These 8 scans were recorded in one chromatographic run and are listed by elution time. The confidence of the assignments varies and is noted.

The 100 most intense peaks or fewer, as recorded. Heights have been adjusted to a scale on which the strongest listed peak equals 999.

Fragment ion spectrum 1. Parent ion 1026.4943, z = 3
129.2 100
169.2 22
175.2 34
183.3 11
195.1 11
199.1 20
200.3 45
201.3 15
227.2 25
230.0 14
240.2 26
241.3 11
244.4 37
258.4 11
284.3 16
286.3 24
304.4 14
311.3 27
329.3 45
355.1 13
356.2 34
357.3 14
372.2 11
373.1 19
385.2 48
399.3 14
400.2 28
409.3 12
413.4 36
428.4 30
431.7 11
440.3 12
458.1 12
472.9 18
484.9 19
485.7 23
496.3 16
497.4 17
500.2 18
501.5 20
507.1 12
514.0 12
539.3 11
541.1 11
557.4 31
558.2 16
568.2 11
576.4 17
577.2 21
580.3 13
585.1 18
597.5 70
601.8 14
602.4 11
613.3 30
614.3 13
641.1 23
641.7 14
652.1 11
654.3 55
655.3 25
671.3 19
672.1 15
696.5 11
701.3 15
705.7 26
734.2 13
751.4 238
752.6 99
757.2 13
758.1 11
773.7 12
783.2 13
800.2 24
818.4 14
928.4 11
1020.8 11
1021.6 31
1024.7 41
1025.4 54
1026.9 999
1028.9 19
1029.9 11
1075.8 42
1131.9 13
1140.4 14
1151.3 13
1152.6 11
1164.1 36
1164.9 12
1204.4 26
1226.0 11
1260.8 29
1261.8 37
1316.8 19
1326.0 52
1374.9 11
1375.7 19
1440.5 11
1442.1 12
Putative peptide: AKEVENEQTPVSEPEEEKGSQPGPPVER isolated at M+1
Reliability: favoured
Lower-ranked matches: AKEVENEQTPVSEPEEEKGSQ(deam)PGPPVER, outside chance
Matched peaks under the best match:
* 175.2 = y1+ +R
* 304.4 = y2+ +E
* 597.5 = y5+ +PPV
* 751.4 = y7+ +PG
* 641.1 = y12++
* 705.7 = y13++ +E
* 818.4 = y15++ +PE
* 1260.8 = y23++
* 1374.9 = y25++ +VE
* 200.3 = b2+ +AK
* 329.3 = b3+ +E
* 428.4 = b4+ +V
* 557.4 = b5+ +E
* 613.3 = b11++
* 286.3 = y2-H2O+
* 183.3 = b2-NH3+
* 311.3 = b3-H2O+

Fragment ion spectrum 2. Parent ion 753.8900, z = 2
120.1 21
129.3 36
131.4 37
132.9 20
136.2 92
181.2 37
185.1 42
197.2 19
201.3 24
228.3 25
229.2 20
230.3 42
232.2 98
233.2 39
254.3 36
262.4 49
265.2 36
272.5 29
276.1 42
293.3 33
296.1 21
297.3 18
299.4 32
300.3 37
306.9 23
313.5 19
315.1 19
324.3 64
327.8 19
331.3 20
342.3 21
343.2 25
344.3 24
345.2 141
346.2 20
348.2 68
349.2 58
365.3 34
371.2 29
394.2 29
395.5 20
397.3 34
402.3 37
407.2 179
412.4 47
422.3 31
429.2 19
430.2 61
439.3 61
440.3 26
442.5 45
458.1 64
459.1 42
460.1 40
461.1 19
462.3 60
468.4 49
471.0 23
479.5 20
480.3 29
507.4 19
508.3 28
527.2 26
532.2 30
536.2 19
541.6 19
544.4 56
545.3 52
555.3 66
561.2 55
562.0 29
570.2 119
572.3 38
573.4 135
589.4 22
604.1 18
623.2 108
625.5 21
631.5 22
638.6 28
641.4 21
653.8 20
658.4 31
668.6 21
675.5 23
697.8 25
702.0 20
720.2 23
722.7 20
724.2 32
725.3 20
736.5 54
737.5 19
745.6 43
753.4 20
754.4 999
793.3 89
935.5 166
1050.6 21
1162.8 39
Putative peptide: AC(cam)LGGLPSN(deam)AYAAIK
Reliability: favoured
Matched peaks:
* 331.3 = y3+ +AIK
* 935.5 = y9+
* 468.4 = y9++
* 1162.8 = y12+ +GGL
* 638.6 = y13++ +L
* 232.2 = b2+ +AC(cam)
* 345.2 = b3+ +L
* 572.3 = b6+ +GGL
* 136.2 = imm Y

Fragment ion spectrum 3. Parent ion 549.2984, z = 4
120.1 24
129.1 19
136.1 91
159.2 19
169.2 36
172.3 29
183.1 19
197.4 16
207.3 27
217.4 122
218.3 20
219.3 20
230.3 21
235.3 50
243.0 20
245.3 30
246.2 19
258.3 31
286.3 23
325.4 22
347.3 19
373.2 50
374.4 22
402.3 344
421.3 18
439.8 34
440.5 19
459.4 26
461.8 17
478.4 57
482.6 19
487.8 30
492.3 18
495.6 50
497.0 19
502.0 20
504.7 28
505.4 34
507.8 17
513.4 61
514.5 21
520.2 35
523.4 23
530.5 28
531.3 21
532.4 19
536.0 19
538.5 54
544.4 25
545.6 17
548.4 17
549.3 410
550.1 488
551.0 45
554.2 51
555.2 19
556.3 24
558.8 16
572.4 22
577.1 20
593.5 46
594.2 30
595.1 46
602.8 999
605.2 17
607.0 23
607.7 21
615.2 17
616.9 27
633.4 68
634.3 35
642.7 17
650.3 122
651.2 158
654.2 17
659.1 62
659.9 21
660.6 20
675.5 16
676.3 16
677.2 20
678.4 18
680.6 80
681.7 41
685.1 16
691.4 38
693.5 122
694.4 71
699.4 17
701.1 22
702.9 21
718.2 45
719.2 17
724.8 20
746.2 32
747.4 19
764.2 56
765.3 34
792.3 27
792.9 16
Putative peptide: MIPC(cam)DFLIPVQTQHPIRK isolated at M+1
Reliability: probable
Explained intensity: 31%
Matched peaks:
* 513.4 = y4+
* 650.3 = y5+ +H
* 602.8 = y10++
* 402.3 = y10+++
* 764.2 = b6+
* 120.1 = imm F
* 514.5 = y4+ isotope
* 765.3 = b6+ isotope

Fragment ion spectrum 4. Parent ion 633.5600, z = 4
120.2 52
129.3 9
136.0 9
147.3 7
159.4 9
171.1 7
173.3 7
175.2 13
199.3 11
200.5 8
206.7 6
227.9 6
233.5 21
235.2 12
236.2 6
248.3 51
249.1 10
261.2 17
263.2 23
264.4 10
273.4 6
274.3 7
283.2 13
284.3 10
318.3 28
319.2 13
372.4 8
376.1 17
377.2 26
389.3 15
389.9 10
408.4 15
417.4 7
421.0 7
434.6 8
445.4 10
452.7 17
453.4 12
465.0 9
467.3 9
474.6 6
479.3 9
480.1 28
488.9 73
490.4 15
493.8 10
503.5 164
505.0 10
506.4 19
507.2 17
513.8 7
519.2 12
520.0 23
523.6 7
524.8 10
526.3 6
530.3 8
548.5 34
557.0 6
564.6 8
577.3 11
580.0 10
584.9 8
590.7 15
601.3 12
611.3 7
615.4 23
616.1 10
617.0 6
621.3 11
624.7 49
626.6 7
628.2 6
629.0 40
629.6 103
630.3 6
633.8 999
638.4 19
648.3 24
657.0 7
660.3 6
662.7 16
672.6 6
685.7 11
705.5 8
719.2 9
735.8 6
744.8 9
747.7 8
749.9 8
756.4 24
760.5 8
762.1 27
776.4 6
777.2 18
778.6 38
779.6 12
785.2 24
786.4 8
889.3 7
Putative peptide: no confident match

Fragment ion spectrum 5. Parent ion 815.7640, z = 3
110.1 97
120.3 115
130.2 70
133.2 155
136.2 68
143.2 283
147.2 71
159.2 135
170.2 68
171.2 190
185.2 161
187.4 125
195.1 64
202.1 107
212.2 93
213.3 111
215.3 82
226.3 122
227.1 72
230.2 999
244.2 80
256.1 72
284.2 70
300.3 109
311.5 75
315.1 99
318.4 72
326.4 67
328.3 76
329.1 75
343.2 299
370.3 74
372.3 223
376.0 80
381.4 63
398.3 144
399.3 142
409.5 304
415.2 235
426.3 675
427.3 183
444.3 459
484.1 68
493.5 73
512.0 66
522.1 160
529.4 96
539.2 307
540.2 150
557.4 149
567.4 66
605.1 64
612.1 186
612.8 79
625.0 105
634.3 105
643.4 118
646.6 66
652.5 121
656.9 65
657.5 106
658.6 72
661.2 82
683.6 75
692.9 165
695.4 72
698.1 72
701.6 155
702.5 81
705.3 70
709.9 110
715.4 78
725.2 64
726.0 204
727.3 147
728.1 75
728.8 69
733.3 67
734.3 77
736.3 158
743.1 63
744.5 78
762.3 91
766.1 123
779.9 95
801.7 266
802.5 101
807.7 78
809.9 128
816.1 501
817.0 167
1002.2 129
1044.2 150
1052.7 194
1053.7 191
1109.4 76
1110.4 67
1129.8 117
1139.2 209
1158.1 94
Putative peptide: TLSLHEYLSMELLQEAGVSVPK isolated at M+1
Reliability: secure
Explained intensity: 10%
Matched peaks:
* 147.2 = y1+ +K
* 244.2 = y2+ +P
* 343.2 = y3+ +V
* 529.4 = y5+ +VS
* 657.5 = y7+ +AG
* 215.3 = b2+ +TL
* 415.2 = b4+ +SL
* 766.1 = b13++
* 284.2 = b3-H2O+
* 110.1 = imm H
* 136.2 = imm Y

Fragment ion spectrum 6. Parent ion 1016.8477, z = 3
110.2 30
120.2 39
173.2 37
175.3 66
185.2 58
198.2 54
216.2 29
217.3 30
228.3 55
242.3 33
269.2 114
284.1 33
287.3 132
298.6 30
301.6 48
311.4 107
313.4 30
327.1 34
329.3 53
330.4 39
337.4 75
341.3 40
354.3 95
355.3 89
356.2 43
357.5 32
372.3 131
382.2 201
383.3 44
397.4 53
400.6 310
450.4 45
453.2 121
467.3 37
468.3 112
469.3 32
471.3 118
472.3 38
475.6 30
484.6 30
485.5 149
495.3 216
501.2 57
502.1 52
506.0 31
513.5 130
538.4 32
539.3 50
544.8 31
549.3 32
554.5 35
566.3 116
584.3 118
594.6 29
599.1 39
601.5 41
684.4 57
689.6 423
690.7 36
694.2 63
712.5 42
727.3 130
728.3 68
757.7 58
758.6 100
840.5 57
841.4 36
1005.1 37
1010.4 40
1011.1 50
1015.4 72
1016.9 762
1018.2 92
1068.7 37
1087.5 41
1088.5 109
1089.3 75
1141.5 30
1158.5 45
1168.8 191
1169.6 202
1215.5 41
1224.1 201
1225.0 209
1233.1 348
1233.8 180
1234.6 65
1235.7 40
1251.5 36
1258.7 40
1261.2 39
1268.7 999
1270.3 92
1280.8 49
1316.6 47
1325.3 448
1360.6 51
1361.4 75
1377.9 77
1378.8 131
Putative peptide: LGGTALAQC(cam)FSQ(deam)LGEHPPDLDLPENLVR
Reliability: uncertain
Lower-ranked matches: LGGTALAQ(deam)C(cam)FSQLGEHPPDLDLPENLVR, outside chance; LGGTALAQC(cam)FSQLGEHPPDLDLPENLVR isolated at M+1, outside chance
Matched peaks under the best match:
* 175.3 = y1+ +R
* 501.2 = y4+ +NLV
* 727.3 = y6+ +PE
* 840.5 = y7+ +L
* 1068.7 = y9+ +LD
* 1280.8 = y11+ +PD
* 1377.9 = y12+ +P
* 689.6 = y12++
* 1233.1 = y21++
* 1268.7 = y22++ +A
* 1325.3 = y23++ +L
* 228.3 = b3+ +LGG
* 329.3 = b4+ +T
* 513.5 = b6+ +AL
* 584.3 = b7+ +A
* 712.5 = b8+ +Q
* 1224.1 = y21-H2O++
* 382.2 = b5-H2O+
* 495.3 = b6-H2O+
* 566.3 = b7-H2O+
* 1088.5 = b11-H2O+
* 372.3 = a5+
* 485.5 = a6+
* 110.2 = imm H
* 120.2 = imm F
* 383.3 = b5-H2O+ isotope
* 728.3 = y6+ isotope
* 841.4 = y7+ isotope

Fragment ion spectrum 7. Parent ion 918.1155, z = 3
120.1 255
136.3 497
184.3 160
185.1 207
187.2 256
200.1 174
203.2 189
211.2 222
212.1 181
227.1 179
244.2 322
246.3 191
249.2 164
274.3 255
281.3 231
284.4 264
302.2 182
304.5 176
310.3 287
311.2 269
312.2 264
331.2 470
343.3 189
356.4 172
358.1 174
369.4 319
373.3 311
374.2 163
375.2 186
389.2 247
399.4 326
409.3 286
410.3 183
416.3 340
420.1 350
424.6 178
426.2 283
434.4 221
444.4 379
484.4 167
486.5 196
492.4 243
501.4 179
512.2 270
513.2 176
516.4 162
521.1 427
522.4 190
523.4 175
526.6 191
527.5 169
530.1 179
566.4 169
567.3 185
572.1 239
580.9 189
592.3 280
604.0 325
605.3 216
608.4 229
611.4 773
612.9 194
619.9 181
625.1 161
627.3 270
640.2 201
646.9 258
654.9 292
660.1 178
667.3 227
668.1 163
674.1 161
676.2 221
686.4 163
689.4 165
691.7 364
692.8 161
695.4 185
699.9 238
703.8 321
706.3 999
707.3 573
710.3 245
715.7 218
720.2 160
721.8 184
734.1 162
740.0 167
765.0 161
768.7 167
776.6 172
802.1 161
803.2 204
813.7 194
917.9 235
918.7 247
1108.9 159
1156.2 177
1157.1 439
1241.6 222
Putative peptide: SDVPLVVLYDTSGEDDININATC(cam)LK isolated at M+1
Reliability: uncertain
Lower-ranked matches: SDVPLVVLYDTSGEDDIN(deam)INATC(cam)LK, outside chance; SDVPLVVLYDTSGEDDININ(deam)ATC(cam)LK, outside chance
Matched peaks under the best match:
* 420.1 = y3+ +C(cam)LK
* 521.1 = y4+ +T
* 592.3 = y5+ +A
* 706.3 = y6+ +N
* 703.8 = y12++
* 302.2 = b3+ +SDV
* 512.2 = b5+ +PL
* 611.4 = b6+ +V
* 710.3 = b7+ +V
* 674.1 = b13++
* 136.3 = imm Y
* 707.3 = y6+ isotope

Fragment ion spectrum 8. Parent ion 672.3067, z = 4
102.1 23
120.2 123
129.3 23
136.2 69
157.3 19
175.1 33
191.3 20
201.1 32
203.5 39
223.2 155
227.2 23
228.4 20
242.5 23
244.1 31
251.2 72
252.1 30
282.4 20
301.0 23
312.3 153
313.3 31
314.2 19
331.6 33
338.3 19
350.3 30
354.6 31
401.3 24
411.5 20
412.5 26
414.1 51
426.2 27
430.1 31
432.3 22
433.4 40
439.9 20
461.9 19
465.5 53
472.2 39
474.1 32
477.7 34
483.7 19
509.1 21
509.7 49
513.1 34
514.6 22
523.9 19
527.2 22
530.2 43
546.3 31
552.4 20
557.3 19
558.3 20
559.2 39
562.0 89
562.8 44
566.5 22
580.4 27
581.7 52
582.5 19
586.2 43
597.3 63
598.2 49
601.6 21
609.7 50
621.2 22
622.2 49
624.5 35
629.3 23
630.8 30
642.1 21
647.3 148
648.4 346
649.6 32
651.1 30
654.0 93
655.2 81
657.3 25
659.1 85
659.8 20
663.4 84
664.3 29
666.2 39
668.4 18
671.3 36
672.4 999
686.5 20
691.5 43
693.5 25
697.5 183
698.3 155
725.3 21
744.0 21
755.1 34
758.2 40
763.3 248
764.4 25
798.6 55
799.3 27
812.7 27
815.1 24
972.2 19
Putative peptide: SYYTDLEAFAMVTAGLC(cam)HDIDHR isolated at M+1
Reliability: probable
Explained intensity: 26%
Matched peaks:
* 175.1 = y1+ +R
* 312.3 = y2+ +H
* 562.0 = y9++
* 597.3 = y10++ +A
* 697.5 = y12++ +VT
* 465.5 = y12+++
* 763.3 = y13++ +M
* 798.6 = y14++ +A
* 972.2 = y17++ +EAF
* 758.2 = y20+++ +TDL
* 251.2 = b2+ +SY
* 414.1 = b3+ +Y
* 725.3 = b6-H2O+
* 223.2 = a2+
* 120.2 = imm F
* 136.2 = imm Y

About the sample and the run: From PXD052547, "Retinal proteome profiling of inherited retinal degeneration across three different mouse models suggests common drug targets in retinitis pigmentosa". This sample is of Mus musculus origin. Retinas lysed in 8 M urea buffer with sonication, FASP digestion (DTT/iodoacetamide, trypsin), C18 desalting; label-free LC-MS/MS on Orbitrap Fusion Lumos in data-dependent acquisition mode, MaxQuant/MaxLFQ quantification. The sample: material: retina; genotype: RhoP23H/WT heterozygous; health: retinitis pigmentosa model (autosomal dominant). The proteins underwent trypsin digestion. Mass spectrometer Orbitrap Fusion Lumos, fragmentation HCD. MS2 resolution: low (0.5 m/z tolerance).